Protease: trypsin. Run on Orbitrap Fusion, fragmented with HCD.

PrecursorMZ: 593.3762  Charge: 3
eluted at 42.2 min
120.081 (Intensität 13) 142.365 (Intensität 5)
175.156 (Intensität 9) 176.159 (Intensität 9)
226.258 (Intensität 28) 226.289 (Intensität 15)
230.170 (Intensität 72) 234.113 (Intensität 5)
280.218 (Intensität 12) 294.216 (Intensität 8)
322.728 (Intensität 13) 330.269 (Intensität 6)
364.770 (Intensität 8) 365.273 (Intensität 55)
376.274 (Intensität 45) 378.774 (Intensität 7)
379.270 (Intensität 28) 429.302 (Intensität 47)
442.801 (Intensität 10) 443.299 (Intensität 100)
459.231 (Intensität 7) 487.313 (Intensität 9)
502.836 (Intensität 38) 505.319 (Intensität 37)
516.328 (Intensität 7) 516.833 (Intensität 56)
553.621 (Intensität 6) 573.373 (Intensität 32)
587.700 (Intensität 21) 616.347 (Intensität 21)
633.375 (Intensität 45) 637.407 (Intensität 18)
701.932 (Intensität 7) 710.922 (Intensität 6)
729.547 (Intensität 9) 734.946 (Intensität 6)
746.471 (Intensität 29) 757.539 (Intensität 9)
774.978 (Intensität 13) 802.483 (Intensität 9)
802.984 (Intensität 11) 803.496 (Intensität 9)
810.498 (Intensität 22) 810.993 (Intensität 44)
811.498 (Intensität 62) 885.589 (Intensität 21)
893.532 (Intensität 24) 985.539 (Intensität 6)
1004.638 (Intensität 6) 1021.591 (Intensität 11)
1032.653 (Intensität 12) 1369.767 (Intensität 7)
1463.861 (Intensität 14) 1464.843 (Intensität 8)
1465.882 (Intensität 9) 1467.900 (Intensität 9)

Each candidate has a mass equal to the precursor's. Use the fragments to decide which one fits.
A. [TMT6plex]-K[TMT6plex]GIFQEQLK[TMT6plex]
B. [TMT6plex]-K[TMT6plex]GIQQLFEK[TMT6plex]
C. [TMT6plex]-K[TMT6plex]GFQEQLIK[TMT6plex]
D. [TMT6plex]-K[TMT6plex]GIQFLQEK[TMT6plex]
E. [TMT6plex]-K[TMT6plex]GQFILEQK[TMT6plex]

Option D. Ion matches (b and y): 10 for A, 12 for B, 4 for C, 17 for D and 9 for E.

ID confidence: confident, 99%
Annotation:
immonium F 120.081
cleaved tag 230.170
b1^2 294.216
b2^2 322.728
y1 376.274
b3^2 379.270
b4^2 443.299
y2-18 487.313
y2 505.319
b5^2 516.833
b6^2 573.373
parent-17^3 587.700
y3-17 616.347
y3 633.375
b7^2 637.407
b8^2 701.932
a3 729.547
y4 746.471
b3 757.539
b4 885.589
y5 893.532
y6 1021.591
b5 1032.653